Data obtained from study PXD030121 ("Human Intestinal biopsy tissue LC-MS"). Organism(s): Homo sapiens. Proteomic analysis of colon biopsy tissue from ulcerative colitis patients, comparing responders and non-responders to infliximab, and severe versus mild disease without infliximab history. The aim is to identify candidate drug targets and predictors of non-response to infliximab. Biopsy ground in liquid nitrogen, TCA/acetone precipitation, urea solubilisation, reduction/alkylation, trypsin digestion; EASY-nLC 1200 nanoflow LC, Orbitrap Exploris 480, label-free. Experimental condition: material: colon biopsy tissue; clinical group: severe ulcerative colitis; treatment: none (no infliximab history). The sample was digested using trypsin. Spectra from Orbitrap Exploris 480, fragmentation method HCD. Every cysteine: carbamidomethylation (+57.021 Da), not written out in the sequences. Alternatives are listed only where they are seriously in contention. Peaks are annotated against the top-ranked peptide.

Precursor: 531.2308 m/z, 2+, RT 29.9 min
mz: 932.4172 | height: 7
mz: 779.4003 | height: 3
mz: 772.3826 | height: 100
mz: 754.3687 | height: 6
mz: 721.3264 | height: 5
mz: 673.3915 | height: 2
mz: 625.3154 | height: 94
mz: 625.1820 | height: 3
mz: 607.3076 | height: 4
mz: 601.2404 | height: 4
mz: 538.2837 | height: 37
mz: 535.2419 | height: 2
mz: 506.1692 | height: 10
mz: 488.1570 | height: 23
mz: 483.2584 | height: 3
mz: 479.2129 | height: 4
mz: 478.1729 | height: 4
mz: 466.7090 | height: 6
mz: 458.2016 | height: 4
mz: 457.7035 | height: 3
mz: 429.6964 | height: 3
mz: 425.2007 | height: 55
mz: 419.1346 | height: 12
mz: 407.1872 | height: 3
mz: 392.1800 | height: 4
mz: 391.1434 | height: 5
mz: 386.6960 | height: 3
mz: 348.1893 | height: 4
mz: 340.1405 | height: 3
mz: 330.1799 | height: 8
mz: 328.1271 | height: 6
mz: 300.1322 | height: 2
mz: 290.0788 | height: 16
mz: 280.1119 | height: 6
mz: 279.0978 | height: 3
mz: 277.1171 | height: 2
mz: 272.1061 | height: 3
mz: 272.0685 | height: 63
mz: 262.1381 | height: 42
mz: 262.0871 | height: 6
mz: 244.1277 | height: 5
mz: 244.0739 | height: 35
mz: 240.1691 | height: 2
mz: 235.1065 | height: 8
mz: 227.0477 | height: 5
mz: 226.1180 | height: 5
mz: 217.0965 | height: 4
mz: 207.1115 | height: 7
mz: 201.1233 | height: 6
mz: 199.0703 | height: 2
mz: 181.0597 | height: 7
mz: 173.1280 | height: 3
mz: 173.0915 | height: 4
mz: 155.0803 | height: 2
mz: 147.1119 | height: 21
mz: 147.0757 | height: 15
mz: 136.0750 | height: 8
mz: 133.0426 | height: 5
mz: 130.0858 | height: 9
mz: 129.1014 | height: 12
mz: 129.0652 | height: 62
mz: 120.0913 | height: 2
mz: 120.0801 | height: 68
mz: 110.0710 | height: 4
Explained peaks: 147.1119 = y1 | 262.1381 = y2 | 425.2007 = y3 | 538.2837 = y4 | 625.3154 = y5 | 772.3826 = y6 | 386.6960 = y6^2 | 932.4172 = y7 | 466.7090 = y7^2 | 290.0788 = b2 | 129.1014 = y1-H2O | 130.0858 = y1-NH3 | 244.1277 = y2-H2O | 407.1872 = y3-H2O | 607.3076 = y5-H2O | 754.3687 = y6-H2O | 457.7035 = y7-H2O^2 | 458.2016 = y7-NH3^2 | 272.0685 = b2-H2O | 419.1346 = b3-H2O | 506.1692 = b4-H2O | 262.0871 = a2 | 173.1280 = SL-CO internal | 201.1233 = SL internal | 207.1115 = FS-CO internal | 217.0965 = FS-H2O internal | 235.1065 = FS internal | 279.0978 = YD internal | 330.1799 = FSL-H2O internal | 348.1893 = FSL internal | 392.1800 = LYD internal | 479.2129 = SLYD internal | 120.0801 = F immonium | 133.0426 = C(cam) immonium | 136.0750 = Y immonium
Hits:
  ECFSLYDK: 0.99
Modifications: only the fixed ones
Monoisotopic mass: 1060.4535 Da
Mass error: -6.1 ppm
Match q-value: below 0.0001
From protein: Calmodulin-like protein 4 (CALML4, Q96GE6)
Protein positions: 58-65
Measured neutral mass: 1060.447 Da
Order taken from the database: none